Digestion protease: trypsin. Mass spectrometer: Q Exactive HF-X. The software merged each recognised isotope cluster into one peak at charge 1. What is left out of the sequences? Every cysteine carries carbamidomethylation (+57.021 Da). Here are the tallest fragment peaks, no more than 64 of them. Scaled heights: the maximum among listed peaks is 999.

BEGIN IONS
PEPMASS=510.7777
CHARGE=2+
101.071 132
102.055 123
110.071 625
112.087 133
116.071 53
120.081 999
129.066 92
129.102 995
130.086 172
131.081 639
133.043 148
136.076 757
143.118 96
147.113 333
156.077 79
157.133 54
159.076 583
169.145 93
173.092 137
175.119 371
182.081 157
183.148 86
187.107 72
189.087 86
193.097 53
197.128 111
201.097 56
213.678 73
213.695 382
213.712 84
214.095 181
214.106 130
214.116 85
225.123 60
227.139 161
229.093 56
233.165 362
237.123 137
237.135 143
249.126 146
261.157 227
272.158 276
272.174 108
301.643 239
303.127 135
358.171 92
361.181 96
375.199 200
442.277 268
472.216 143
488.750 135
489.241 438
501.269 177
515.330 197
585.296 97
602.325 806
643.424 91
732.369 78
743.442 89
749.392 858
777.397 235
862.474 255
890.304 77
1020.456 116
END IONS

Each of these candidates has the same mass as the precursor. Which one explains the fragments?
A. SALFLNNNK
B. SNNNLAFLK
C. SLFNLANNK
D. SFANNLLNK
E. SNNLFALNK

A - SALFLNNNK. Matching the b and y ions to the spectrum gives 9 for A, 1 for B, 3 for C, 2 for D and 2 for E.

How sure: 0.99
Annotated peaks: immonium F (120.081), y1-H2O (129.102), y1-NH3 (130.086), a2 (131.081), y1 (147.113), b2 (159.076), int NN-CO (201.097), int NN (229.093), y2 (261.157), b3 (272.158), y3-NH3 (358.171), y3 (375.199), y4-NH3 (472.216), y4 (489.241), y5-NH3 (585.296), y5 (602.325), y6-NH3 (732.369), y6 (749.392), y7 (862.474)